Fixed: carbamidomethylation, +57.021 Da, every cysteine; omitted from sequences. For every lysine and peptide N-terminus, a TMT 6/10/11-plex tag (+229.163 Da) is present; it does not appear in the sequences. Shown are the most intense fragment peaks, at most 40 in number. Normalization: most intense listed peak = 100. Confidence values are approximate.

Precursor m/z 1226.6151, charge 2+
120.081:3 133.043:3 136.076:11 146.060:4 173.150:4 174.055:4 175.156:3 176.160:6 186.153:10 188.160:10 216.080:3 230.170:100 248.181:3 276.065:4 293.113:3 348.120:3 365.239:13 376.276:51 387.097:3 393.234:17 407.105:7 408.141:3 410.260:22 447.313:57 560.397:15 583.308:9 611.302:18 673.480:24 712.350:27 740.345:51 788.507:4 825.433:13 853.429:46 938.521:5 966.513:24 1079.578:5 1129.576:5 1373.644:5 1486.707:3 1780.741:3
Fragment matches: y1 at 376.276; y2 at 447.313; y3 at 560.397; y4 at 673.480; y5 at 788.507; y7 at 1079.578; y10 at 1486.707; b1 at 393.234; b2 at 611.302; b3 at 740.345; b4 at 853.429; b5 at 966.513; b6 at 1129.576; b8 at 1373.644; a1 at 365.239; a2 at 583.308; a3 at 712.350; a4 at 825.433; a5 at 938.521; int DC at 276.065; int YE at 293.113; int W[+31.9898]E at 348.120; int DCM at 407.105; int YED at 408.141; imm(C(cam)) at 133.043; imm(Y) at 136.076; whole tag at 230.170
Possible identities:
#1 YW[+31.9898]ELIYEDCMDLIAK, highly likely, 90%
Explained intensity: 87%
Cleavages seen: 12 of 14
Protein's organism: Mus musculus
Precursor neutral mass: 2451.216 Da
Residues the ladder does not order: E7-D8, C9-M10

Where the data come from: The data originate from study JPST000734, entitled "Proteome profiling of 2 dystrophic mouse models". Species: Mus musculus. Conditions of this sample: strain: C57BL/6 background; material: tibialis anterior muscle; health: mixed: healthy and Duchenne muscular dystrophy models; time: 80 weeks of age; multiplexed genotypes: wild type, mdx, mdx52 (3 mice each); fraction: IEF fraction 16. The digesting enzyme was trypsin. MS/MS on Q Exactive, fragmentation by HCD.